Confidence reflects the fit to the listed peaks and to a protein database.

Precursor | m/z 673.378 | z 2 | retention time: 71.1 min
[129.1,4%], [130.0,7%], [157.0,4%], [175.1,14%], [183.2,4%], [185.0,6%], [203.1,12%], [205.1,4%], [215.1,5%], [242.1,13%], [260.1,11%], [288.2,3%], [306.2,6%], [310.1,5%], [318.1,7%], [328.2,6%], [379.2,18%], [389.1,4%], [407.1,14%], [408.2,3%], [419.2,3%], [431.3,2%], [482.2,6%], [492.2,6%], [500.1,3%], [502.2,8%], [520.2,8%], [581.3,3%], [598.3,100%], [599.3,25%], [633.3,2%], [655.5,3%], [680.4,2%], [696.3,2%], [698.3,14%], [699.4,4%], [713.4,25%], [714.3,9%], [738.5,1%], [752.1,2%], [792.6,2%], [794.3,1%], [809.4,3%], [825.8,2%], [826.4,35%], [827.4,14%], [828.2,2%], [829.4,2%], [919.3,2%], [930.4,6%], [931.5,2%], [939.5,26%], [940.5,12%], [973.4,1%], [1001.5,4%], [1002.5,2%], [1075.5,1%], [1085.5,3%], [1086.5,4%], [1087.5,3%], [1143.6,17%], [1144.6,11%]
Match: TSPSPERALFLK (0.90)
Modifications: none
Elemental formula: C61H100N16O18
Calculated monoisotopic mass: 1344.7402 Da
Explained intensity: 33%
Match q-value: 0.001
Source protein: Tripartite motif-containing protein 14 (Trim14, Q8BVW3)
Position in protein: 251-262
Taxon: Mus musculus
Measured neutral mass: 1344.741 Da
Explained peaks:
[129.1,4%] y1-H2O, [130.0,7%] y1-NH3, [157.0,4%] unknown, [175.1,14%] unknown, [183.2,4%] unknown, [185.0,6%] unknown, [203.1,12%] unknown, [205.1,4%] unknown, [215.1,5%] unknown, [242.1,13%] y2-H2O, [260.1,11%] y2, [288.2,3%] unknown, [306.2,6%] unknown, [310.1,5%] unknown, [318.1,7%] unknown, [328.2,6%] unknown, [379.2,18%] unknown, [389.1,4%] y3-H2O, [407.1,14%] y3, [408.2,3%] y3+i, [419.2,3%] unknown, [431.3,2%] unknown, [482.2,6%] unknown, [492.2,6%] unknown, [500.1,3%] unknown, [502.2,8%] y4-H2O, [520.2,8%] y4, [581.3,3%] b6-H2O, [598.3,100%] unknown, [599.3,25%] unknown, [633.3,2%] unknown, [655.5,3%] unknown, [680.4,2%] unknown, [696.3,2%] unknown, [698.3,14%] unknown, [699.4,4%] unknown, [713.4,25%] unknown, [714.3,9%] unknown, [738.5,1%] unknown, [752.1,2%] unknown, [792.6,2%] unknown, [794.3,1%] unknown, [809.4,3%] b8-NH3, [825.8,2%] unknown, [826.4,35%] b8, [827.4,14%] b8+i, [828.2,2%] unknown, [829.4,2%] unknown, [919.3,2%] unknown, [930.4,6%] unknown, [931.5,2%] unknown, [939.5,26%] b9, [940.5,12%] b9+i, [973.4,1%] unknown, [1001.5,4%] unknown, [1002.5,2%] unknown, [1075.5,1%] unknown, [1085.5,3%] unknown, [1086.5,4%] b10, [1087.5,3%] b10+i, [1143.6,17%] unknown, [1144.6,11%] unknown

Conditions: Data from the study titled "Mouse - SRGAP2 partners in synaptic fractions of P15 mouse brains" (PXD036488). The origin of the sample is Mus musculus. Recorded for this sample: strain: Swiss; material: brain synaptic membrane fraction; time: postnatal day 15; extract: co-immunoprecipitation, on-bead tryptic digest. Enzymatic digestion was performed using trypsin. Mass spectrometer Orbitrap Fusion, fragmentation HCD. Fragment masses are of low resolution, good to about 0.5 m/z.